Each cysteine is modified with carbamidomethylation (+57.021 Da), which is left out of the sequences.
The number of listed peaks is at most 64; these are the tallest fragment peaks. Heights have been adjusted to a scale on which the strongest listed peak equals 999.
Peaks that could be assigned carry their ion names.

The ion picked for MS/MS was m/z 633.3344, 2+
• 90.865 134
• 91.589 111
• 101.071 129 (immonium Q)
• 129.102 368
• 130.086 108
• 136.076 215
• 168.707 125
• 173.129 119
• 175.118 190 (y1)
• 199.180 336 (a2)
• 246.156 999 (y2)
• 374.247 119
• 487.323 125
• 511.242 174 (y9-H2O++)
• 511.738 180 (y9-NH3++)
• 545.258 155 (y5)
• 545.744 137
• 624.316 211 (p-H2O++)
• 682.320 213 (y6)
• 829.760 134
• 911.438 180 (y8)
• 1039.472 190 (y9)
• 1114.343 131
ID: LIQQTHSPDAR
Chance of being right: 0.99
Molecular formula: C53H88N18O18
Mass error: +1.5 ppm
Explained intensity: 62%
Backbone bonds with an ion: 6 of 10
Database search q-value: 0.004

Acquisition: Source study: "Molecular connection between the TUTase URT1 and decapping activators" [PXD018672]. The sample was sourced from Arabidopsis thaliana. The enzyme used for digestion was trypsin.